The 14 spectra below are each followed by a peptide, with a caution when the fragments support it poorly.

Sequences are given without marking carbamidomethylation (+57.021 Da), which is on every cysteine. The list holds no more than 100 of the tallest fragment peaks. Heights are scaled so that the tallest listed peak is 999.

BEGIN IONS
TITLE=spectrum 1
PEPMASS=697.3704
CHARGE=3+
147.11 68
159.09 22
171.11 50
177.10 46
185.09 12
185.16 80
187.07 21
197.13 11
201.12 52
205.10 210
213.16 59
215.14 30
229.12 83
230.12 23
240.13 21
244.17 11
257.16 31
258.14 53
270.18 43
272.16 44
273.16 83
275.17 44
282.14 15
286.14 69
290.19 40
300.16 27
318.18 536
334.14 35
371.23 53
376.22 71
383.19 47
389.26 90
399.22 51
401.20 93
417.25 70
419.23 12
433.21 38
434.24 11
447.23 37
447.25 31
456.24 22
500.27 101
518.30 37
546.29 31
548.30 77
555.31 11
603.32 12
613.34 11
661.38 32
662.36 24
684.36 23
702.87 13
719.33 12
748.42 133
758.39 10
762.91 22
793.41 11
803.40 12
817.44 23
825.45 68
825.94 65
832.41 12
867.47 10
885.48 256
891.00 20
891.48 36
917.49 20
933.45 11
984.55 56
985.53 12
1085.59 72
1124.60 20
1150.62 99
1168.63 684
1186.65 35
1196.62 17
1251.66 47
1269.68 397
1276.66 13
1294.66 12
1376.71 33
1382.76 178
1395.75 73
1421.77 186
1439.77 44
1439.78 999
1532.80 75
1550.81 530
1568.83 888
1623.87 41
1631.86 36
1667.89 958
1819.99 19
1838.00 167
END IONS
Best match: no peptide assigned
Precursor neutral mass: 2089.089 Da

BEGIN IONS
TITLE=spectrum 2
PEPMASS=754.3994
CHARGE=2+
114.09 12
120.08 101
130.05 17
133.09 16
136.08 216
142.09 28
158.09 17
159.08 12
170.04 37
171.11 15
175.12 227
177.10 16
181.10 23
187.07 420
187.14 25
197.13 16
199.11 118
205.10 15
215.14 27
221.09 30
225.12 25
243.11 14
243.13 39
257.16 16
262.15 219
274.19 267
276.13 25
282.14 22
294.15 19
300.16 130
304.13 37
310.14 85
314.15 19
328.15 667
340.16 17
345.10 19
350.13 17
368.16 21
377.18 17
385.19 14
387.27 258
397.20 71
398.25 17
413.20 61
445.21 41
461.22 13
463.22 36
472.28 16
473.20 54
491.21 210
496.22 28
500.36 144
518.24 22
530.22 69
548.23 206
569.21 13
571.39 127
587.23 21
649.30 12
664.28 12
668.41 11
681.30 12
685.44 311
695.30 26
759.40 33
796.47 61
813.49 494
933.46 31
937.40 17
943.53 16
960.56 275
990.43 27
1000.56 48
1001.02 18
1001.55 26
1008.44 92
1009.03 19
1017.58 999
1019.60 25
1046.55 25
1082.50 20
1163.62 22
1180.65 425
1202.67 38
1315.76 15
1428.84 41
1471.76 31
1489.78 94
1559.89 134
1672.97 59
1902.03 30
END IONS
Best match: (fo)-LGEYGFQNALIVR [probable]
Modifications: formylation on the N-terminus
Mass error: +0.8 ppm
Source protein: Albumin (ALB, P02769)
Precursor neutral mass: 1506.784 Da
What each peak is:
  114.09 a1
  120.08 imm(F)
  136.08 imm(Y)
  142.09 b1
  158.09 y1-NH3
  159.08 int. GE-CO
  171.11 a2
  175.12 y1
  177.10 int. GF-CO
  181.10 b2-H2O
  187.07 int. GE
  199.11 b2
  205.10 int. GF
  221.09 int. YG
  243.11 int. QN
  257.16 y2-NH3
  274.19 y2
  276.13 int. FQ
  300.16 a3
  310.14 b3-H2O
  314.15 int. QNA
  328.15 b3
  350.13 int. GEY
  368.16 int. YGF
  387.27 y3
  461.22 int. FQNA
  463.22 a4
  472.28 y8-NH3++
  473.20 b4-H2O
  491.21 b4
  496.22 int. YGFQ
  500.36 y4
  530.22 b5-H2O
  548.23 b5
  571.39 y5
  668.41 y6-NH3
  685.44 y6
  695.30 b6
  796.47 y7-NH3
  813.49 y7
  937.40 b8
  943.53 y8-NH3
  960.56 y8
  990.43 b9-H2O
  1000.56 y9-NH3
  1008.44 b9
  1017.58 y9
  1163.62 y10-NH3
  1180.65 y10

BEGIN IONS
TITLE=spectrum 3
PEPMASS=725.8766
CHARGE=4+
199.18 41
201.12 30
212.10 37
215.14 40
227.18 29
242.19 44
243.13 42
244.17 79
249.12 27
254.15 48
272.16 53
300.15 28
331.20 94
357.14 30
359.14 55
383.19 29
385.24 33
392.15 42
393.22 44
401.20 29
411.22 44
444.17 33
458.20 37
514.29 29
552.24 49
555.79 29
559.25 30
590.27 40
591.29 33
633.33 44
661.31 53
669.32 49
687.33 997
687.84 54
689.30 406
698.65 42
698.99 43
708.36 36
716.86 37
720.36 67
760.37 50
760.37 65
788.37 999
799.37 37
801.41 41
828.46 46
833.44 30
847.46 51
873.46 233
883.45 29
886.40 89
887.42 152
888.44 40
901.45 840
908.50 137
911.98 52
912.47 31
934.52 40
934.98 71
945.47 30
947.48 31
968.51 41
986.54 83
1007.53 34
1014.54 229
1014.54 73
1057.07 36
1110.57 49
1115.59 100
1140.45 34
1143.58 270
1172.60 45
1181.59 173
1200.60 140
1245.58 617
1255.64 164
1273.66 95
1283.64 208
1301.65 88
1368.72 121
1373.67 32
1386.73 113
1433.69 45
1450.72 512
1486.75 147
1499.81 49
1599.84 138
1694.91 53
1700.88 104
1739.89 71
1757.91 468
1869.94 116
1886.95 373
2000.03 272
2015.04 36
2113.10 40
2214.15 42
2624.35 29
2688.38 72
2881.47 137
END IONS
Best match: (fo)-ALSDHHVLLEGTLLKPNM(ox)VTPGSDSPK [uncertain]; alternatively ALS(fo)DHHVLLEGTLLKPNM(ox)VTPGSDSPK [outside chance]
The doubt is over which residue is modified.
Precursor neutral mass: 2899.477 Da
What each peak is (best match):
  199.18 int. LL-CO
  201.12 int. LS
  212.10 int. PN
  215.14 int. TL
  227.18 int. LL
  242.19 int. LK
  243.13 int. LE
  244.17 y2
  272.16 a3
  300.15 b3
  331.20 y3
  357.14 int. PGSD
  359.14 int. PNM(ox)
  385.24 int. GTLL
  401.20 int. LEGT
  444.17 int. PGSDS
  458.20 int. PNM(ox)V
  552.24 b5
  559.25 int. PNM(ox)VT
  590.27 y6
  669.32 y7-H2O
  687.33 y7
  689.30 b6
  760.37 a7
  788.37 b7
  828.46 b15++
  873.46 a8
  883.45 b8-H2O
  901.45 b8
  934.98 y18-H2O++
  986.54 a9
  1007.53 b18++
  1014.54 b9
  1057.07 b19++
  1115.59 a10
  1143.58 b10
  1172.60 a11
  1181.59 y12-CH4SO
  1200.60 b11
  1245.58 y12
  1273.66 a12
  1283.64 b12-H2O
  1301.65 b12
  1373.67 y13
  1486.75 y14
  1599.84 y15
  1700.88 y16
  1739.89 y17-H2O
  1757.91 y17
  1869.94 y18-NH3
  1886.95 y18
  2000.03 y19
  2113.10 b19
  2214.15 b20
  2624.35 y25-CH4SO
  2688.38 y25

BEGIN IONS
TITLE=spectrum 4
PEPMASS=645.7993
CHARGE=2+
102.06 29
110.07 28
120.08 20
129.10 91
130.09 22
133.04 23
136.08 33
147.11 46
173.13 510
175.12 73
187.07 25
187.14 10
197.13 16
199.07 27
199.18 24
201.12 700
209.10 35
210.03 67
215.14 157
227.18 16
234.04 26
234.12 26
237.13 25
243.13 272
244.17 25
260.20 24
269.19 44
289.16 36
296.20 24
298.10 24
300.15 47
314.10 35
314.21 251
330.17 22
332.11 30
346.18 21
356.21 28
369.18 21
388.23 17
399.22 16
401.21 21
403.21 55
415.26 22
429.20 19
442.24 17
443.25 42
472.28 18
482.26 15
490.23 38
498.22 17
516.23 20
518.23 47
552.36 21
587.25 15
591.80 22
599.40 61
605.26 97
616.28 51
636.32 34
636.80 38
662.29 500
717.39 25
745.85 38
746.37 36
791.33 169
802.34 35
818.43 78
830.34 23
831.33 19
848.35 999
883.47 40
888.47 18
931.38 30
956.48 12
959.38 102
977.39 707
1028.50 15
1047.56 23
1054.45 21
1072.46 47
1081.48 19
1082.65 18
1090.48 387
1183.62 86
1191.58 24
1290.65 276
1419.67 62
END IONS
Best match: SLLEGEGSS(fo)GGGGR [favoured]; alternatively SLLEGEGS(fo)SGGGGR [outside chance]
The doubt is over which residue is modified.
Source protein: Keratin, type I cytoskeletal 10 (KRT10, P13645)
Precursor neutral mass: 1289.584 Da
What each peak is (best match):
  102.06 imm(E)
  173.13 a2
  175.12 y1
  187.07 int. EG
  199.18 int. LL-CO
  201.12 b2
  215.14 int. LE-CO
  227.18 int. LL
  243.13 int. LE
  289.16 y3
  296.20 b3-H2O
  300.15 int. LEG
  314.21 b3
  346.18 y4
  356.21 int. LLE
  403.21 y5
  415.26 a4
  429.20 int. LEGE
  443.25 b4
  482.26 b5-H2O
  518.23 y6
  587.25 y7-H2O
  605.26 y7
  662.29 y8
  791.33 y9
  830.34 y10-H2O
  831.33 y10-NH3
  848.35 y10
  959.38 y11-H2O
  977.39 y11
  1072.46 y12-H2O
  1090.48 y12

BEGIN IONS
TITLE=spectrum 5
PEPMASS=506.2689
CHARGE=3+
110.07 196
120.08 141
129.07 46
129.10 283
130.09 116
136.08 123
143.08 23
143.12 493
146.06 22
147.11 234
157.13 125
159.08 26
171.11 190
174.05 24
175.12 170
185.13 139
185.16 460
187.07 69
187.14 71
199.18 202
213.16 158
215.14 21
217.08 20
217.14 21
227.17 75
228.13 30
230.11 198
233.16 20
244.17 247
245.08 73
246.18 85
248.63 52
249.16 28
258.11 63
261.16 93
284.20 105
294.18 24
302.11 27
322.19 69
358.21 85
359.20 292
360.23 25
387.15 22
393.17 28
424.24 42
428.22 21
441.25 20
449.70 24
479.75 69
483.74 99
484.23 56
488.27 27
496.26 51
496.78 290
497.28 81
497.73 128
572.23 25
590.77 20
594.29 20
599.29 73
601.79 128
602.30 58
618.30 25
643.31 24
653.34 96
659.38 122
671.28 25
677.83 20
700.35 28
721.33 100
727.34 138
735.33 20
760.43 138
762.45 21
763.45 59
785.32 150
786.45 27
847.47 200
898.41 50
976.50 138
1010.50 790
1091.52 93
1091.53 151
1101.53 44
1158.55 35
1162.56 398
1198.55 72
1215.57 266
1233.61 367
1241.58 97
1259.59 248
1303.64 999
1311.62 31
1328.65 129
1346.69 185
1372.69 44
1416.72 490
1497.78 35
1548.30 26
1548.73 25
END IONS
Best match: GILAADESTGT(fo)IGKR [probable]
Modifications: formylation on T11
Mass error: -2.9 ppm
Precursor neutral mass: 1515.785 Da
What each peak is:
  143.12 a2
  171.11 b2
  175.12 y1
  258.11 int. AAD
  284.20 b3
  360.23 y3
  387.15 int. AADE
  424.24 y8++
  479.75 y9-H2O++
  659.38 y6
  760.43 y7
  847.47 y8
  976.50 y9
  1091.53 y10
  1162.56 y11
  1233.61 y12
  1346.69 y13

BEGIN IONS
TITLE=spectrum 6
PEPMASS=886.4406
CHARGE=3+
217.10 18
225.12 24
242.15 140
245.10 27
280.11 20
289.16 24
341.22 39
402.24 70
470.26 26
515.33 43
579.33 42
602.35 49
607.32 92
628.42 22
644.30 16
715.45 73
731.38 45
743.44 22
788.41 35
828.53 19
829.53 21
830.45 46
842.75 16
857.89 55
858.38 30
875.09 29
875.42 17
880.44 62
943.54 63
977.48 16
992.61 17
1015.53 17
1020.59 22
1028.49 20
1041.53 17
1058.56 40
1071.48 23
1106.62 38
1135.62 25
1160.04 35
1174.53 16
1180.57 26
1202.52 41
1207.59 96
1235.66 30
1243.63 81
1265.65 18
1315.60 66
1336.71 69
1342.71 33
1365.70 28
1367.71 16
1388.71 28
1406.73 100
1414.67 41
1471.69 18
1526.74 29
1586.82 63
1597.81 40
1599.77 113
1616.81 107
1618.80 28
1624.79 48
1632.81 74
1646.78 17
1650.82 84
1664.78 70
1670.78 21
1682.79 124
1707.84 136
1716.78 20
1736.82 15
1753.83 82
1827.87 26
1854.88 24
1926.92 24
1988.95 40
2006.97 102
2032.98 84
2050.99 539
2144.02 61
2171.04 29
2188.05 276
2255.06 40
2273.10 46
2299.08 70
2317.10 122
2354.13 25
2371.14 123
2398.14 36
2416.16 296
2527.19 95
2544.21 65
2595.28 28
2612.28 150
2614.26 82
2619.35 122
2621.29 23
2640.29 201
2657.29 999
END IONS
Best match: LQVEHPVTEMIVGQDLVEWQIR and a calcium ion in place of two protons (+37.947 Da), position not fixed by the fragments [probable]
Precursor neutral mass: 2656.300 Da
What each peak is:
  225.12 b2-NH3
  242.15 b2
  341.22 b3
  470.26 b4
  579.33 a5
  607.32 b5
  731.38 y5
  830.45 y6
  857.89 b15++
  880.44 prec-H2O+++
  943.54 y7
  977.48 y16++
  1028.49 b18++
  1041.53 y8-NH3
  1058.56 y8
  1071.48 b9
  1174.53 a10
  1202.52 b10
  1243.63 y10
  1315.60 b11
  1342.71 y11
  1414.67 b12
  1471.69 b13
  1586.82 y13
  1753.83 y14
  1827.87 b16
  1854.88 y15
  1926.92 b17
  2032.98 y17-H2O
  2050.99 y17
  2171.04 y18-NH3
  2188.05 y18
  2299.08 y19-H2O
  2317.10 y19
  2398.14 y20-H2O
  2416.16 y20
  2527.19 y21-NH3
  2544.21 y21
  2657.29 prec

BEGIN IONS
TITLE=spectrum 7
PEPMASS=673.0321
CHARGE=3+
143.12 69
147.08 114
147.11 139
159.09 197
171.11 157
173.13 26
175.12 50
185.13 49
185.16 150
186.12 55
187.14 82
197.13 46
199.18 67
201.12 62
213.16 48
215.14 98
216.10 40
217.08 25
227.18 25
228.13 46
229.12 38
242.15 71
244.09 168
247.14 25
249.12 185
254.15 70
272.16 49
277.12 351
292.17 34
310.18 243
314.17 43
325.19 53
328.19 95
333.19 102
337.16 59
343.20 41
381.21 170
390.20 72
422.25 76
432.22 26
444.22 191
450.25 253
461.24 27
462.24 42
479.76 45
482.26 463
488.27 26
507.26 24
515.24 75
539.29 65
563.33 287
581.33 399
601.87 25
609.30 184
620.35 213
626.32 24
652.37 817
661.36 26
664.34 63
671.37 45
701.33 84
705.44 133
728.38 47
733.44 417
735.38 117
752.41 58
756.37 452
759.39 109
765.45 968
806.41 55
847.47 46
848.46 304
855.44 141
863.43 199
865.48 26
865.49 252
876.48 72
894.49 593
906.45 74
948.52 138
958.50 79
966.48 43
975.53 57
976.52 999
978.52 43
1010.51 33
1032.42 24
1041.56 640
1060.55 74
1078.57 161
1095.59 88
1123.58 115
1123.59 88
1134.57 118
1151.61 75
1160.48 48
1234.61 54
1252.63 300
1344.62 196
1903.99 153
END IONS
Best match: LGAAHLGLN(deam)QFELAVTAYK [secure]
Modifications: deamidation on N9
Mass error: +3.2 ppm
Precursor neutral mass: 2016.074 Da
What each peak is:
  143.12 a2
  147.08 y2-NH3++
  147.11 y1
  171.11 b2
  173.13 int. VT-CO
  185.13 int. LA
  201.12 int. VT
  216.10 int. N(deam)Q-CO
  229.12 int. LN(deam)
  242.15 b3
  244.09 int. N(deam)Q
  249.12 int. FE-CO
  254.15 int. AVT-H2O
  272.16 int. AVT
  277.12 int. FE
  292.17 y2-H2O
  310.18 y2
  337.16 int. GAAH
  343.20 int. AVTA
  381.21 y3
  390.20 int. FEL
  422.25 a5
  450.25 b5
  461.24 int. FELA
  479.76 b10-H2O++
  482.26 y4
  563.33 b6
  581.33 y5
  620.35 b7
  652.37 y6
  705.44 a8
  733.44 b8
  765.45 y7
  848.46 b9
  876.48 y8-H2O
  894.49 y8
  976.52 b10
  1041.56 y9
  1095.59 a11
  1123.59 b11
  1151.61 y10-H2O
  1234.61 b12-H2O
  1252.63 b12
  1903.99 y18

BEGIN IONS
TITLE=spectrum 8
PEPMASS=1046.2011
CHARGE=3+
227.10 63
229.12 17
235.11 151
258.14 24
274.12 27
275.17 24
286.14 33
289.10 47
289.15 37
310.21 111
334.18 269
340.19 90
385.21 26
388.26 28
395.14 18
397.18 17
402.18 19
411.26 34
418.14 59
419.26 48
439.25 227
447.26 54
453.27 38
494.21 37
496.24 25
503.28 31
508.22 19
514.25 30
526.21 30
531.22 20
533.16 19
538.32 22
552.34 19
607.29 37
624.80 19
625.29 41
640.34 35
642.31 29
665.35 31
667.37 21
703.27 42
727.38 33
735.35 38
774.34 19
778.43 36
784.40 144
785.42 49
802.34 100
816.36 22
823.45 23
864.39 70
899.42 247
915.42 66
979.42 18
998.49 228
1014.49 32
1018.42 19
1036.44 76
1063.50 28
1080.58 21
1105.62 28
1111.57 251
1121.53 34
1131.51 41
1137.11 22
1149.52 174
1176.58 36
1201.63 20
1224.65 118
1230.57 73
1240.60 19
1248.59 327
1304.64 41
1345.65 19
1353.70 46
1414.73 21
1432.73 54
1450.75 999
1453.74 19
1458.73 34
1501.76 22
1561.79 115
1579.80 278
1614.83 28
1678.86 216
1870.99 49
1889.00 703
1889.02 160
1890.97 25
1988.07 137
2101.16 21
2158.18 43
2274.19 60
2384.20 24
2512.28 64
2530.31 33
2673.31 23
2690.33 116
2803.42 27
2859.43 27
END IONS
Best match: YAVICQEN(deam)GLVPIVEPEILVDGSHDIQK [secure]
Modifications: deamidation on N8
Mass error: +0.5 ppm
Precursor neutral mass: 3135.581 Da
What each peak is:
  227.10 int. EP
  229.12 int. VE
  235.11 b2
  258.14 y2-NH3
  274.12 int. IC
  275.17 y2
  286.14 int. N(deam)GL
  289.10 int. CQ
  310.21 int. LVP
  334.18 b3
  340.19 int. PEI
  385.21 int. N(deam)GLV
  388.26 y3
  402.18 int. ICQ
  418.14 int. CQE
  419.26 a4
  439.25 int. PIVE
  447.26 b4
  453.27 int. PEIL
  503.28 y4
  533.16 int. CQEN(deam)
  552.34 int. PEILV
  607.29 b5
  640.34 y5
  665.35 int. PIVEPE
  667.37 int. PEILVD
  727.38 y6
  735.35 b6
  784.40 y7
  864.39 b7
  899.42 y8
  979.42 b8
  998.49 y9
  1036.44 b9
  1111.57 y10
  1121.53 a10
  1131.51 b10-H2O
  1137.11 y21++
  1149.52 b10
  1201.63 y22++
  1224.65 y11
  1230.57 b11-H2O
  1248.59 b11
  1345.65 b12
  1353.70 y12
  1432.73 y13-H2O
  1450.75 y13
  1458.73 b13
  1561.79 y14-H2O
  1579.80 y14
  1678.86 y15
  1870.99 y17-H2O
  1889.00 y17
  1988.07 y18
  2101.16 y19
  2158.18 y20
  2512.28 y23-H2O
  2530.31 y23
  2673.31 y24-NH3
  2690.33 y24
  2803.42 y25

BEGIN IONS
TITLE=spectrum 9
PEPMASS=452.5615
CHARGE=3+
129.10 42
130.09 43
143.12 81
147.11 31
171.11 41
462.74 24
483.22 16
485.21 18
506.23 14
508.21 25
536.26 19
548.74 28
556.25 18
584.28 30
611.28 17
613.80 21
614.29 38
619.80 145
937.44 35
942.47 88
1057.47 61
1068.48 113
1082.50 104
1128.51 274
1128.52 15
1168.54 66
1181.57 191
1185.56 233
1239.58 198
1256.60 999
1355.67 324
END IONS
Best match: VANEIGFPVMIK with a calcium ion in place of two protons (+37.947 Da); the site is not settled [uncertain]
Precursor neutral mass: 1354.663 Da
What each peak is:
  129.10 y1-H2O
  130.09 y1-NH3
  143.12 a2
  147.11 y1
  171.11 b2
  536.26 y9++
  584.28 y10-H2O++
  619.80 y11-H2O++
  1168.54 y10-NH3
  1185.56 y10
  1239.58 y11-NH3
  1256.60 y11
  1355.67 prec

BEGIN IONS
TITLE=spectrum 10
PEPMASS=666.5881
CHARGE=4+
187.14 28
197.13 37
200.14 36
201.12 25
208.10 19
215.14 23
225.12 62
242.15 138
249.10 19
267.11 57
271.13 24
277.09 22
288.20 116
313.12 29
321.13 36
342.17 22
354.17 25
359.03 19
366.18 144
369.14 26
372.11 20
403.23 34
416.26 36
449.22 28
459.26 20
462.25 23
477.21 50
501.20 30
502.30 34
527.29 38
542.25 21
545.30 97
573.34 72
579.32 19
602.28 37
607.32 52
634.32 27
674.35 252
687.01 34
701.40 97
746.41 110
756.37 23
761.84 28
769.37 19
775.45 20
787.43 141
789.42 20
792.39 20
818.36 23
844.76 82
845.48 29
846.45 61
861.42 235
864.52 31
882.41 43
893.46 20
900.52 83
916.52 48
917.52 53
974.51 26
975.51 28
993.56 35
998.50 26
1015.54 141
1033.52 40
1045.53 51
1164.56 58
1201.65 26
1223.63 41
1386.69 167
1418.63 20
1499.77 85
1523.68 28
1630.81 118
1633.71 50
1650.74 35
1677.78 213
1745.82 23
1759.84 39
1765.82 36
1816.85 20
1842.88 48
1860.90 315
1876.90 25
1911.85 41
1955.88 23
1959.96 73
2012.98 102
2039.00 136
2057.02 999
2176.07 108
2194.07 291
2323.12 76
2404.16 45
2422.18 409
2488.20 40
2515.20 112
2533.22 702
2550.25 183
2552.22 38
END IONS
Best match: IQVEHPVTEMIYSVDLIEEQIR + a sodium ion in place of a proton (+21.982 Da) (site open) [probable]
Precursor neutral mass: 2662.323 Da
What each peak is:
  197.13 int. PV
  201.12 int. VT
  225.12 b2-NH3
  242.15 b2
  249.10 int. EH-H2O
  267.11 int. EH
  288.20 y2
  366.18 int. VEH
  416.26 y3
  527.29 y4-H2O
  545.30 y4
  579.32 a5
  607.32 b5
  674.35 y5
  787.43 y6
  882.41 b15++
  900.52 y7
  1033.52 b9
  1164.56 b10
  1223.63 y10
  1386.69 y11
  1499.77 y12
  1630.81 y13
  1745.82 b15-H2O
  1759.84 y14
  1842.88 y15-H2O
  1860.90 y15
  1876.90 b16
  1959.96 y16
  2039.00 y17-H2O
  2057.02 y17
  2176.07 y18-H2O
  2194.07 y18
  2323.12 y19
  2404.16 y20-H2O
  2422.18 y20
  2533.22 y21-NH3
  2550.25 y21

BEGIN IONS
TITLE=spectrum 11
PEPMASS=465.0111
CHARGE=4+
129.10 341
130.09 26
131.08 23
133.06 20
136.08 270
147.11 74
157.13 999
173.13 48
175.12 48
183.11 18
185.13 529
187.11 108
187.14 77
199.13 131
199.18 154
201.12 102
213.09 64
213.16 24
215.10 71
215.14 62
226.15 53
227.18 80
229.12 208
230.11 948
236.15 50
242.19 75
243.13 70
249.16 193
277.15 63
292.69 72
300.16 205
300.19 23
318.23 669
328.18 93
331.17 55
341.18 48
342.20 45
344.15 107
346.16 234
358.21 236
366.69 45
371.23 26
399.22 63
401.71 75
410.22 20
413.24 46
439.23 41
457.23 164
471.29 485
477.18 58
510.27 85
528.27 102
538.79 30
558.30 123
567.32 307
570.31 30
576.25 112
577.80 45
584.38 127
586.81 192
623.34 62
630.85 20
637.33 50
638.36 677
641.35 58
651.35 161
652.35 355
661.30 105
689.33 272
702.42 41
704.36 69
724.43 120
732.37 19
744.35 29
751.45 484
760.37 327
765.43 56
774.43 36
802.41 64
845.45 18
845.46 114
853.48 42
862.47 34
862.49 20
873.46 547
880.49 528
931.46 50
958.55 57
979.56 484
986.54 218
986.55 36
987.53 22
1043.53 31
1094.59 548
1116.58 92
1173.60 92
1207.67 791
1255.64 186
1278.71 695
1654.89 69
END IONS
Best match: ALSDHHVLLEGTLLKPN [favoured]; alternatively ALSDHHVILEGTLLKPN [outside chance]
The I/L forms fit the peaks equally well.
Precursor neutral mass: 1856.015 Da
What each peak is (best match):
  133.06 y1
  157.13 a2
  185.13 b2
  213.09 y2-NH3
  230.11 y2
  236.15 y4++
  292.69 y5++
  300.16 int. LEG
  341.18 y3-NH3
  358.21 y3
  413.24 int. LLEG
  471.29 y4
  477.18 int. SDHH
  558.30 b10++
  577.80 b11-H2O++
  584.38 y5
  586.81 b11++
  637.33 b12++
  724.43 y7-H2O
  760.37 b7
  845.46 a8
  853.48 y8-H2O
  873.46 b8
  958.55 a9
  986.54 b9
  1255.64 b12-H2O
  1654.89 y15-H2O

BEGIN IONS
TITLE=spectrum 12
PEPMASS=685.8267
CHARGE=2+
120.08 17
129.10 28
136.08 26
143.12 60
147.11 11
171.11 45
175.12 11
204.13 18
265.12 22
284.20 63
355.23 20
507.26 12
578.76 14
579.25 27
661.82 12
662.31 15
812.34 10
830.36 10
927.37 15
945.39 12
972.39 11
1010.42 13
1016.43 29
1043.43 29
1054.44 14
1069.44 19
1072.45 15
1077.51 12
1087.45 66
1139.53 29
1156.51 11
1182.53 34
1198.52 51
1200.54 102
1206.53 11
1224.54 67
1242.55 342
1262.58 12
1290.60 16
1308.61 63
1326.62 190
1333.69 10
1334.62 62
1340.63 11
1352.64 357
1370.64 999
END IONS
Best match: GILAADESTGTIGK plus a calcium ion in place of two protons (+37.947 Da), site not determined [probable]
Precursor neutral mass: 1369.639 Da
What each peak is:
  129.10 y1-H2O
  143.12 a2
  147.11 y1
  171.11 b2
  204.13 y2
  284.20 b3
  355.23 b4
  579.25 b6
  927.37 y9-H2O
  945.39 y9
  1016.43 y10
  1054.44 b11
  1069.44 y11-H2O
  1087.45 y11
  1182.53 y12-H2O
  1200.54 y12
  1206.53 b13-H2O
  1224.54 b13
  1370.64 prec

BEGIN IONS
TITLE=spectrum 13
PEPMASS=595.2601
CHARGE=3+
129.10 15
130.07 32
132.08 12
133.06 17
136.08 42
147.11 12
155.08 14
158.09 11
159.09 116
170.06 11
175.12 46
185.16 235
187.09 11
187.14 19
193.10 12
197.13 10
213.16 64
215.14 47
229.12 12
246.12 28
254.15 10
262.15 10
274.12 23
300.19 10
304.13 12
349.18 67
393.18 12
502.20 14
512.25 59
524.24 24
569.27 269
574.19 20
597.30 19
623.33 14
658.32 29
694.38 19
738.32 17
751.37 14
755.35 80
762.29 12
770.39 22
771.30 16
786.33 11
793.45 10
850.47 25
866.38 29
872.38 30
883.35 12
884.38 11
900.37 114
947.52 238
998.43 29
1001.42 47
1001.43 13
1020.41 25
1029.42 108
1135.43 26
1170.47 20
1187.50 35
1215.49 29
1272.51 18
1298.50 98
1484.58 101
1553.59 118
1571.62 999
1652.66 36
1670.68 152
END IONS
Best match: LVSWYDNEWGYSSR + a sodium ion in place of a proton (+21.982 Da) (site open) [probable]
Precursor neutral mass: 1782.758 Da
What each peak is:
  136.08 imm(Y)
  158.09 y1-NH3
  159.09 imm(W)
  175.12 y1
  185.16 a2
  213.16 b2
  246.12 int. SW-CO
  262.15 y2
  274.12 int. SW
  300.19 b3
  349.18 y3
  512.25 y4
  569.27 y5
  574.19 int. SWYD(na)
  738.32 y6-NH3
  755.35 y6
  866.38 y7-H2O
  883.35 b7-NH3
  884.38 y7
  900.37 b7
  998.43 y8
  1001.43 a8
  1029.42 b8
  1135.43 y9
  1215.49 b9
  1272.51 b10
  1298.50 y10
  1484.58 y11
  1553.59 y12-H2O
  1571.62 y12
  1652.66 y13-H2O
  1670.68 y13

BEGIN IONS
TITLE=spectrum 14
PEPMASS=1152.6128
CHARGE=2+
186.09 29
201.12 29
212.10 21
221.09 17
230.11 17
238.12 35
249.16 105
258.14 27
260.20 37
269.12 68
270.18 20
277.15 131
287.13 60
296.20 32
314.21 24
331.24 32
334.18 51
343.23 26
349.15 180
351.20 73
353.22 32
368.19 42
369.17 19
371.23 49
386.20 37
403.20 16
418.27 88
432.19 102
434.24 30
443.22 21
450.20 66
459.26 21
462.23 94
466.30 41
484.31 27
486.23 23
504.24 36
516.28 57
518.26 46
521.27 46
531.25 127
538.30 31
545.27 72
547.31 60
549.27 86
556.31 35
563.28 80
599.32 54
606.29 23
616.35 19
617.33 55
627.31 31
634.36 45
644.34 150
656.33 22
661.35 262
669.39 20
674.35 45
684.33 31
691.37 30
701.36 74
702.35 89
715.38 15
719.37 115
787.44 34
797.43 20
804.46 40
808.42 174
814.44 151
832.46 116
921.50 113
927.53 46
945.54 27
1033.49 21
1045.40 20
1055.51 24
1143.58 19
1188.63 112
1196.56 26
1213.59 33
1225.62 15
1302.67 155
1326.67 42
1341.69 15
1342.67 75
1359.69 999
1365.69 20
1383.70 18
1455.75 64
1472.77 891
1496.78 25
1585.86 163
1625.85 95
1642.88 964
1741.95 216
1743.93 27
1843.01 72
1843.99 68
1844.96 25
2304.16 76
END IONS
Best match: IYGQTVGIIGNN(-nh3)GILFNESALK [uncertain]; alternatively IYGQTVGIIGN(-nh3)NGILFNESALK [outside chance]
The doubt is over which residue is modified.
Precursor neutral mass: 2303.211 Da
What each peak is (best match):
  186.09 int. GQ
  201.12 int. TV
  212.10 int. QT-H2O
  221.09 int. YG
  230.11 int. QT
  249.16 a2
  258.14 int. TVG
  260.20 y2
  269.12 int. GQT-H2O
  270.18 int. VGI
  277.15 b2
  287.13 int. GQT
  314.21 y3-NH3
  331.24 y3
  334.18 b3
  349.15 int. YGQ
  371.23 int. TVGI
  386.20 int. GQTV
  418.27 y4
  434.24 a4
  450.20 int. YGQT
  462.23 b4
  504.24 int. LFNE
  545.27 b5-H2O
  547.31 y5
  563.28 b5
  644.34 b6-H2O
  661.35 y6
  691.37 a7
  701.36 b7-H2O
  702.35 b7-NH3
  719.37 b7
  804.46 a8
  808.42 y7
  814.44 b8-H2O
  832.46 b8
  921.50 y8
  927.53 b9-H2O
  945.54 b9
  1188.63 y11
  1302.67 y12
  1341.69 y13-H2O
  1342.67 y13-NH3
  1359.69 y13
  1455.75 y14-NH3
  1472.77 y14
  1585.86 y15
  1625.85 b16-H2O
  1642.88 y16
  1741.95 y17
  1843.01 y18

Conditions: Biological source: Arabidopsis thaliana. Proximity labeling (TurboID) was used to identify proteins near the glutaredoxin-like protein ROXY9/CEPD in Arabidopsis roots, to understand how CEPDs activate nitrogen starvation response genes through TGA1/TGA4 transcription factors. Roots from UBQ10:HA2-TurboID-ROXY9 lines (cepd quadruple mutant background) and a UBQ10:HA2-TurboID control line, grown under full-nutrition or full-to-low nitrogen transfer regimes, were biotin-labeled in 4 independent experiments. The protein sample was treated with trypsin for digestion. The measurements were made on Q Exactive HF. Note that fragments of known charge are reported as if singly charged.